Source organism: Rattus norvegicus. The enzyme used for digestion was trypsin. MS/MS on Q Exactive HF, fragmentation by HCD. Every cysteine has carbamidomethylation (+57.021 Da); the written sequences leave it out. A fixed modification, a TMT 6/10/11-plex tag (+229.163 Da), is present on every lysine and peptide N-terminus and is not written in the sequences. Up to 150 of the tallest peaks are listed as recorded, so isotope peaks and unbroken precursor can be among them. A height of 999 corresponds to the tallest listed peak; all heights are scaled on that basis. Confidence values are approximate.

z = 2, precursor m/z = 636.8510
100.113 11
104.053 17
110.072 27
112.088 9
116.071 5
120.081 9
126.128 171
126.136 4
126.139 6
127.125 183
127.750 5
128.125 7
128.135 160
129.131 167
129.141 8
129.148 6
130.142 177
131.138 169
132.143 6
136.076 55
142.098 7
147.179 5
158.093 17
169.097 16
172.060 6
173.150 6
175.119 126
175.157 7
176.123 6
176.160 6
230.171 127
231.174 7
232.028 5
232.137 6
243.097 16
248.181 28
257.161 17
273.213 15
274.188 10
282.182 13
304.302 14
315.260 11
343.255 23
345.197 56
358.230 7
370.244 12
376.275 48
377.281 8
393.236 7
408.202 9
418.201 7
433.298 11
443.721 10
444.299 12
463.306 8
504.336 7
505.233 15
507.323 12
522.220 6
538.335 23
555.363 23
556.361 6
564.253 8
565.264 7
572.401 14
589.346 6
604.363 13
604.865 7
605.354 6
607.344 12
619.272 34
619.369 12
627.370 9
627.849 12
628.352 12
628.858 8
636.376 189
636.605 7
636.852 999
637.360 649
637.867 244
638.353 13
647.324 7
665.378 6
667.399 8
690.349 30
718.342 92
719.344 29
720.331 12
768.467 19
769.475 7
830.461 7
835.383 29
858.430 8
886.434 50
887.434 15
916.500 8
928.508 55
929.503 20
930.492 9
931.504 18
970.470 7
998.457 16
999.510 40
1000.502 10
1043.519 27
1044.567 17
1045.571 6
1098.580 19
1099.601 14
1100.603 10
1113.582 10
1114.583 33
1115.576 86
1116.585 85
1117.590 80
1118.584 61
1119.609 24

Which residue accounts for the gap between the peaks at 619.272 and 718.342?
Delta = 99.070; match: valine (V) (residue mass 99.068).

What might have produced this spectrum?
DCGGVPALVR, secure

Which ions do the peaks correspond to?
112.088 -> Imm-R-NH3, 126.128 -> reporter, 126.136 -> reporter, 127.125 -> reporter, 128.125 -> reporter, 128.135 -> reporter, 129.131 -> reporter, 129.141 -> reporter, 130.142 -> reporter, 131.138 -> reporter, 132.143 -> reporter iso1, 158.093 -> y1-NH3, 175.119 -> y1, 176.123 -> y1 iso1, 230.171 -> whole tag, 231.174 -> whole tag iso1, 257.161 -> y2-NH3, 274.188 -> y2, 282.182 -> internal PAL, 345.197 -> b1, 370.244 -> y3-NH3, 505.233 -> b2, 538.335 -> y5-NH3, 555.363 -> y5, 556.361 -> y5 iso1, 619.272 -> b4, 627.849 -> parent-H2O^2+, 628.352 -> parent-H2O^2+ iso1, 628.858 -> parent-H2O^2+ iso2, 636.852 -> parent^2+, 637.360 -> parent^2+ iso1, 637.867 -> parent^2+ iso2, 690.349 -> a5, 718.342 -> b5, 719.344 -> b5 iso1, 768.467 -> y8, 769.475 -> y8 iso1, 858.430 -> a7, 886.434 -> b7, 887.434 -> b7 iso1, 928.508 -> y9, 929.503 -> y9 iso1, 999.510 -> b8, 1098.580 -> b9

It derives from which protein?
Splicing regulator ARVCF (Arvcf, B4F7F3), residues 442 to 451 (other genes whose proteins hold it: 1).

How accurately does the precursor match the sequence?
Theory gives m/z 636.8502; the error is then +1.2 ppm.

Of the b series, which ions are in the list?
b1, b2, b4, b5, b7, b8 and b9.

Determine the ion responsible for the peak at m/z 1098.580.
The ion at m/z 1098.580 is b9, corresponding to the first 9 residues (DCGGVPALV), charge 1+.